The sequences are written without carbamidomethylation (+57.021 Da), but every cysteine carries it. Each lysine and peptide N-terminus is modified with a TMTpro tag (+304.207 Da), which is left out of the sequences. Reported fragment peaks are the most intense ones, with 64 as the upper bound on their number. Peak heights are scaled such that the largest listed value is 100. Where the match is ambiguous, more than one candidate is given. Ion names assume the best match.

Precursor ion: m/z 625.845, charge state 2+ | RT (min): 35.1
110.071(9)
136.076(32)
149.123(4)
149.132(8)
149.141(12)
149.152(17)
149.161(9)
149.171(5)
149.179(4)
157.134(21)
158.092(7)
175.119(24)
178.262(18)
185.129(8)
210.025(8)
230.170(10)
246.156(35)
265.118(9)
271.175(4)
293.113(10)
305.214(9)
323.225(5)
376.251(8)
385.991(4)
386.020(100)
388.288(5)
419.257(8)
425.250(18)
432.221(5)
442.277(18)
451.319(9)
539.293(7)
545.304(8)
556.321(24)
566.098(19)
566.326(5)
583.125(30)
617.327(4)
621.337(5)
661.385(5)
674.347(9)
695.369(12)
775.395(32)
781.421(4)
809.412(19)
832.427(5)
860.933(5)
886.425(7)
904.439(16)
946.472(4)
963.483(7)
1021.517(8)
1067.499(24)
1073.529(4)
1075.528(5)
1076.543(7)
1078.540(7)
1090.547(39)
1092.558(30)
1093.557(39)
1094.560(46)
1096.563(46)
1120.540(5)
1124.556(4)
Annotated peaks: 175.119 -> y1, 442.277 -> y4, 556.321 -> y5, 832.427 -> y7, 419.257 -> b1, 566.326 -> b2, 695.369 -> b3, 809.412 -> b4, 963.483 -> b6, 158.092 -> y1-NH3, 271.175 -> y2-NH3, 425.250 -> y4-NH3, 539.293 -> y5-NH3, 781.421 -> a4, 617.327 -> precursor-NH3^2, 305.214 -> tag ion
Best match: NFENPGLR (0.99)
Chemical formula: C49[13C]7H88N14[15N]2O16; Protein match: Small integral membrane protein 8 (Smim8, Q9CQQ0); Observed mass: 1249.675 Da; Order not shown by the fragments: P5-G6

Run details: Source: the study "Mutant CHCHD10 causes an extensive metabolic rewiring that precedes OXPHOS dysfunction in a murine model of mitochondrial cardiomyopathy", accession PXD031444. Species of origin: Mus musculus. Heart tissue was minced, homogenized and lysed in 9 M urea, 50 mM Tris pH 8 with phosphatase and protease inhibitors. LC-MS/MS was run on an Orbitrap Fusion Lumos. Sample details: material: heart. Proteins were proteolysed with trypsin. The spectra come from Orbitrap Fusion Lumos, and fragmentation was by HCD.